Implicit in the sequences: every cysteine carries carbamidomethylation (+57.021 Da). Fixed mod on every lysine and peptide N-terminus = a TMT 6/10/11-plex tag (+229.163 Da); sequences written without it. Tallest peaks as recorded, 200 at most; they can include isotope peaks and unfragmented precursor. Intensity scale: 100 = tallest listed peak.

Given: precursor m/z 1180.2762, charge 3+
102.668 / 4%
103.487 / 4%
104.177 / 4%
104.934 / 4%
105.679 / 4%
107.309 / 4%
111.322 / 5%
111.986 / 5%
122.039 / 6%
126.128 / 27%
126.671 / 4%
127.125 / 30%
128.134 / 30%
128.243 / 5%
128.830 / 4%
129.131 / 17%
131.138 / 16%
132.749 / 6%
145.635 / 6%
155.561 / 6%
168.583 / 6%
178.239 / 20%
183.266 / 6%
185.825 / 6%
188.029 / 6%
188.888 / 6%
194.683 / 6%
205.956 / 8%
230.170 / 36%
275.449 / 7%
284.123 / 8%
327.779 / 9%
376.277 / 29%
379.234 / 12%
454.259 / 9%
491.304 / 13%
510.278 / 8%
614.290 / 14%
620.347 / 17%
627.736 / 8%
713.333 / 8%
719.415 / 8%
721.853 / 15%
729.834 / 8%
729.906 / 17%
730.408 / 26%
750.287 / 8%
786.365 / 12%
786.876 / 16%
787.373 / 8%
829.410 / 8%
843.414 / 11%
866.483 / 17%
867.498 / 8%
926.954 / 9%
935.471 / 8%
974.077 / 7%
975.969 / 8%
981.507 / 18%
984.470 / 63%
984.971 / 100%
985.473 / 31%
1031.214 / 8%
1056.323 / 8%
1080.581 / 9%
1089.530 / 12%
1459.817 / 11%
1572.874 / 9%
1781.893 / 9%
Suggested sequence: SHCISEVERDELPADLPPLAVDFVEDK, probability 0.99
Formula: C150[13C]8H250N36[15N]2O51S
Bond coverage: 16 of 26
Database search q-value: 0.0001
Protein match: Albumin (ALB, P49064)
Species: Felis catus
Observed mass: 3537.807 Da
Explained peaks: tag reporter (126.128) | tag reporter (127.125) | tag reporter (128.134) | tag reporter (129.131) | tag reporter (131.138) | intact tag (230.170) | internal PAD (284.123) | y1 (376.277) | internal PPLA (379.234) | b2 (454.259) | y2 (491.304) | b3 (614.290) | y3 (620.347) | b10-NH3^2 (713.333) | y4 (719.415) | b10^2 (721.853) | y11^2 (729.906) | y11^2 iso1 (730.408) | b11^2 (786.365) | y5 (866.483) | b14^2 (926.954) | b15-NH3^2 (975.969) | y6 (981.507) | b15^2 (984.470) | b15^2 iso1 (984.971) | b15^2 iso2 (985.473) | y7 (1080.581) | b17^2 (1089.530) | b13 (1781.893)

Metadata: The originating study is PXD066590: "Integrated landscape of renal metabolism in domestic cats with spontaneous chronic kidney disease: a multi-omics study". Organism of origin: Felis catus. Proteolysis: trypsin. Spectra from Orbitrap Fusion Lumos.